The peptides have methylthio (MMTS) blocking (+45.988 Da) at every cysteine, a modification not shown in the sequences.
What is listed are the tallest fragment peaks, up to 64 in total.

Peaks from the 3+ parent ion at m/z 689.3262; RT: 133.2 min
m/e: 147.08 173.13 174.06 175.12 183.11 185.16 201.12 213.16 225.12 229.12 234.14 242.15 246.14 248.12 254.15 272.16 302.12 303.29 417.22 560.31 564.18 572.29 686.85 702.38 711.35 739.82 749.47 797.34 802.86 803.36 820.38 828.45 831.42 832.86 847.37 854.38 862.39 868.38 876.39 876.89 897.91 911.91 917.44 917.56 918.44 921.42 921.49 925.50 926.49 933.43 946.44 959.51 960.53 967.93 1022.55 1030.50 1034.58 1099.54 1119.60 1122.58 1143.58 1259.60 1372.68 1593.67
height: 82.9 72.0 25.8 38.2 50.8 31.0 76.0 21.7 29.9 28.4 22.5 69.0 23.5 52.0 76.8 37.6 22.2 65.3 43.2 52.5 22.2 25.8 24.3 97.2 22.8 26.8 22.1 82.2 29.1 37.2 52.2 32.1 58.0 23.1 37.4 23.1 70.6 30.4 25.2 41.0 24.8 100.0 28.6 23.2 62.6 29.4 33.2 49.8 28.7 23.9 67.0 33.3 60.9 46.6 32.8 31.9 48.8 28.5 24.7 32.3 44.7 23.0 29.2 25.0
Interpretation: ISAAPSDTHEIHLIGCENL, highly likely, 90%
Modified residues: only the fixed ones
Molecular formula: C87H140N24O30S2
Calculated monoisotopic mass: 2064.9609 Da
Bond coverage: 7 of 18
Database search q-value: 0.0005
Protein: Protein ELYS (Ahctf1, Q8CJF7)
Residues: 1510-1528
Species: Mus musculus
Peptide ends: one end was not made by the enzyme
Order not fixed by the main ion series: I1-S2, P5-H12, I14-E17
Fragment ions:
ion	m/z
y2	246.14
y15(2+)	862.39
y16(2+)	897.91
y17(2+)	933.43
b2	201.12
b3	272.16
b12	1259.60
b13	1372.68
b13(2+)	686.85
b18(2+)	967.93
y2-NH3	229.12
y5-NH3	564.18
b2-H2O	183.11
b3-H2O	254.15
a2	173.13

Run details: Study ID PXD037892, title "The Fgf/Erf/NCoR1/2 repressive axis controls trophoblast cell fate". Species: Mus musculus. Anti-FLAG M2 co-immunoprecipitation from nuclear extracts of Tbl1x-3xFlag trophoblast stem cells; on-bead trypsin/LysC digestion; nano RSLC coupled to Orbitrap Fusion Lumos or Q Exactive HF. Recorded for this sample: strain: TSGFP trophoblast stem cell line; material: trophoblast stem cells; genotype: Tbl1x-3xFlag overexpression; treatment: PD0325901; dose: 3 µM; extract: anti-FLAG co-immunoprecipitation of nuclear extract, on-bead digest; method: Q Exactive HF. The digestion used trypsin. Fragmentation = HCD.